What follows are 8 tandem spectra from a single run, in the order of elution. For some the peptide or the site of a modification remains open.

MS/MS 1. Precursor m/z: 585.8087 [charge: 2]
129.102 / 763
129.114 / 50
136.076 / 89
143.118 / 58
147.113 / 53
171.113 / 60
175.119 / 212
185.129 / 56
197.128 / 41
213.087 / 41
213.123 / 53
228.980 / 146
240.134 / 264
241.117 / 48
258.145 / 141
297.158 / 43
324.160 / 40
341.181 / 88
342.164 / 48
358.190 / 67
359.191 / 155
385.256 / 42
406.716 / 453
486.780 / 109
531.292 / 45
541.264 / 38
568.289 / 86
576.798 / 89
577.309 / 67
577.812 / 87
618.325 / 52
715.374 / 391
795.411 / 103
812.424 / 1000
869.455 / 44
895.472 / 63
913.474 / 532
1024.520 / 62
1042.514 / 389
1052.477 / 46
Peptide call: KETPPSNLER (almost certain, 99%)
Residues whose order the peaks leave open: N7-E9
Assignments:
- 129.114: imm R
- 175.119: y(1)
- 240.134: b(2)-H2O
- 241.117: b(2)-NH3
- 258.145: b(2)
- 341.181: b(3)-H2O
- 342.164: b(3)-NH3
- 358.190: y(6)++
- 359.191: b(3)
- 406.716: y(7)++
- 531.292: y(4)
- 541.264: int(PSNLE)
- 576.798: precursor-H2O++
- 618.325: y(5)
- 715.374: y(6)
- 812.424: y(7)
- 895.472: y(8)-H2O
- 913.474: y(8)
- 1042.514: y(9)

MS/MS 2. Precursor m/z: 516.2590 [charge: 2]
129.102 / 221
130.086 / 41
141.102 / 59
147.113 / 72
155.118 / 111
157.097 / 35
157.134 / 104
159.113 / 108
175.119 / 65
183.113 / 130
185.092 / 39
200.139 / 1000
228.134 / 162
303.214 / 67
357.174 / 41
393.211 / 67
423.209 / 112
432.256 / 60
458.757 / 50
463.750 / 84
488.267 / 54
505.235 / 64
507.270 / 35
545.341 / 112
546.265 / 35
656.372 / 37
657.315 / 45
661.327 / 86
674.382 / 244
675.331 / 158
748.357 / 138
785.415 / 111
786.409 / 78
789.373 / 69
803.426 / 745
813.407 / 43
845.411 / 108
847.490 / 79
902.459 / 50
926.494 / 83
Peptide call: SVPSGVGSEGR (highly likely, 90%)
Residues whose order the peaks leave open: S1-V2, G5-V6, G7-G10
Assignments:
- 159.113: a(2)
- 175.119: y(1)
- 423.209: y(9)++
- 505.235: y(5)
- 661.327: y(7)
- 748.357: y(8)
- 845.411: y(9)

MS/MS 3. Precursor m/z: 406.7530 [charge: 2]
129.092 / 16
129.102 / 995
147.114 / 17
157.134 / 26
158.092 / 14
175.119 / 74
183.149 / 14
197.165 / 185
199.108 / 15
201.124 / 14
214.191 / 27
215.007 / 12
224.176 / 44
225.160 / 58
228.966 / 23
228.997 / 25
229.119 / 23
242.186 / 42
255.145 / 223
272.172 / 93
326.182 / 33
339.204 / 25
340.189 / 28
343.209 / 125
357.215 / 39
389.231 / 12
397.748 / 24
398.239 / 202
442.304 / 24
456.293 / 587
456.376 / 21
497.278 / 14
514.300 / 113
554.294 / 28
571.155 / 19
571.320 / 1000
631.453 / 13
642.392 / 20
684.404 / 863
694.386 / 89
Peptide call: KLDLAPR (highly likely, 95%)
Residues whose order the peaks leave open: none
Assignments:
- 158.092: y(1)-NH3
- 175.119: y(1)
- 201.124: int(LD-CO)
- 214.191: a(2)
- 224.176: b(2)-H2O
- 225.160: b(2)-NH3
- 229.119: int(LD)
- 242.186: b(2)
- 255.145: y(2)-NH3
- 272.172: y(2)
- 326.182: y(3)-NH3
- 339.204: b(3)-H2O
- 340.189: b(3)-NH3
- 343.209: y(3)
- 357.215: b(3)
- 397.748: precursor-H2O++
- 398.239: precursor-NH3++
- 456.293: y(4)
- 554.294: y(5)-NH3
- 571.320: y(5)
- 684.404: y(6)

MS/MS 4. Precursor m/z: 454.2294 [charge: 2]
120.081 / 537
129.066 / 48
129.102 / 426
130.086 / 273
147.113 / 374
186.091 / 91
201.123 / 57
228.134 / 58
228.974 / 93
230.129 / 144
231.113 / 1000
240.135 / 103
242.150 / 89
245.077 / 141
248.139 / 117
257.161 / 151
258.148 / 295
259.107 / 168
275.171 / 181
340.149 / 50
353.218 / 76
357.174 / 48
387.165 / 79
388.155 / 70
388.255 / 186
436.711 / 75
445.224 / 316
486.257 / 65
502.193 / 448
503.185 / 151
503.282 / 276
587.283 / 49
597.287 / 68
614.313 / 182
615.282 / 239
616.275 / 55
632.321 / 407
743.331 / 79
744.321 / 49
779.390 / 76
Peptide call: QFEDLQK (almost certain, 99%)
Residues whose order the peaks leave open: none
Assignments:
- 120.081: imm F
- 129.102: y(1)-H2O
- 130.086: y(1)-NH3
- 147.113: y(1)
- 242.150: int(LQ)
- 245.077: int(ED)
- 248.139: a(2)
- 257.161: y(2)-H2O
- 258.148: y(2)-NH3
- 259.107: b(2)-NH3
- 275.171: y(2)
- 357.174: int(DLQ)
- 387.165: b(3)-H2O
- 388.155: b(3)-NH3
- 388.255: y(3)
- 445.224: precursor-H2O++
- 486.257: y(4)-NH3
- 502.193: b(4)-H2O
- 503.282: y(4)
- 614.313: y(5)-H2O
- 615.282: b(5)-H2O
- 632.321: y(5)
- 743.331: b(6)-H2O
- 744.321: b(6)-NH3
- 779.390: y(6)

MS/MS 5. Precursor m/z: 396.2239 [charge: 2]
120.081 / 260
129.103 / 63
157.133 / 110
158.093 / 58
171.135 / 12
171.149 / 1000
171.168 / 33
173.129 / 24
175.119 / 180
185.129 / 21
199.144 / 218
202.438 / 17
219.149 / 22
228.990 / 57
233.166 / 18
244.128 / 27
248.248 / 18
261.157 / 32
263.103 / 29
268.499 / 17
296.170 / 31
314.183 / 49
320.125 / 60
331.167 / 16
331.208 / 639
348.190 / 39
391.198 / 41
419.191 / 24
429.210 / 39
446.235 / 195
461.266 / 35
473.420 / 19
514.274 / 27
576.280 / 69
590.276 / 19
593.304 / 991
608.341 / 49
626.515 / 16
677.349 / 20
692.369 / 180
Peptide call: VVFDGVR (highly likely, 90%)
Residues whose order the peaks leave open: G5-V6
Assignments:
- 120.081: imm F
- 158.093: y(1)-NH3
- 171.149: a(2)
- 175.119: y(1)
- 199.144: b(2)
- 263.103: int(FD)
- 314.183: y(3)-NH3
- 320.125: int(FDG)
- 331.208: y(3)
- 419.191: int(VFDG)
- 429.210: y(4)-NH3
- 446.235: y(4)
- 576.280: y(5)-NH3
- 593.304: y(5)
- 692.369: y(6)

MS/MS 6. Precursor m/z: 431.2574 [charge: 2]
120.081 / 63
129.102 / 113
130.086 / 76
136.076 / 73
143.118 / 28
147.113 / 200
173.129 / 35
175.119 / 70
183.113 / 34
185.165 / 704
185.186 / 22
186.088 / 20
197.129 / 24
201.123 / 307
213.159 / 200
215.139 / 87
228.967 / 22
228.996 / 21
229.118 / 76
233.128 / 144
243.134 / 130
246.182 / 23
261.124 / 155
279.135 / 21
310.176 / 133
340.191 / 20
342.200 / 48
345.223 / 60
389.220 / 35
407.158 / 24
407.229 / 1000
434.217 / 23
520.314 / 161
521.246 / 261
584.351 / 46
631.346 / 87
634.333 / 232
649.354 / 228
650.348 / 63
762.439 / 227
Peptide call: VIELM[Oxidation]IK (more likely than not, 75%)
Assignments:
- 129.102: y(1)-H2O
- 130.086: y(1)-NH3
- 147.113: y(1)
- 185.165: a(2)
- 213.159: b(2)
- 215.139: int(IE-CO)
- 233.128: int(LM[Oxidation]-CO)
- 243.134: int(IE)
- 261.124: int(LM[Oxidation])
- 342.200: b(3)
- 389.220: y(3)-H2O
- 407.229: y(3)
- 520.314: y(4)
- 631.346: y(5)-H2O
- 649.354: y(5)
- 762.439: y(6)

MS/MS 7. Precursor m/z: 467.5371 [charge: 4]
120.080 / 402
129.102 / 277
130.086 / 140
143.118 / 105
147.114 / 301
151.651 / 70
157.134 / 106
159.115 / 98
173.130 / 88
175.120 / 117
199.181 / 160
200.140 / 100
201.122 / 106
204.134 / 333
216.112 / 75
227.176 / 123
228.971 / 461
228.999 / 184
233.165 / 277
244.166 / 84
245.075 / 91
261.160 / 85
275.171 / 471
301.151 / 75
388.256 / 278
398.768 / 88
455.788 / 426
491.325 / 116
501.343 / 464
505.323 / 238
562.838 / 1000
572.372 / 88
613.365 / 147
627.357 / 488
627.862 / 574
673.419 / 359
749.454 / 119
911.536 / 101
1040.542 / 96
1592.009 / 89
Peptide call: no peptide assigned

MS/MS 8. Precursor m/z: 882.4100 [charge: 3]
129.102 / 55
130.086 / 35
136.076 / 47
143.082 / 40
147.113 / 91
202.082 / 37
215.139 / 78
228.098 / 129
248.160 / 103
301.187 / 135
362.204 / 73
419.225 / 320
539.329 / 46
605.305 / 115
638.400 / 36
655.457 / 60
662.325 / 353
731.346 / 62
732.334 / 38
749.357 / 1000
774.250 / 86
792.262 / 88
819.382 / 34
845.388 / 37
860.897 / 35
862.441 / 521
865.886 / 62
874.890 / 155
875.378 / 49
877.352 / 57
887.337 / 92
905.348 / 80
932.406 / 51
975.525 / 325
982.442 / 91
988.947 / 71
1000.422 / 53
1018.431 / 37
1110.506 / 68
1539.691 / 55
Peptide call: unidentified

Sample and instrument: Digestion: trypsin. The mass spectrometer used was Orbitrap Exploris 480, with HCD as the fragmentation method.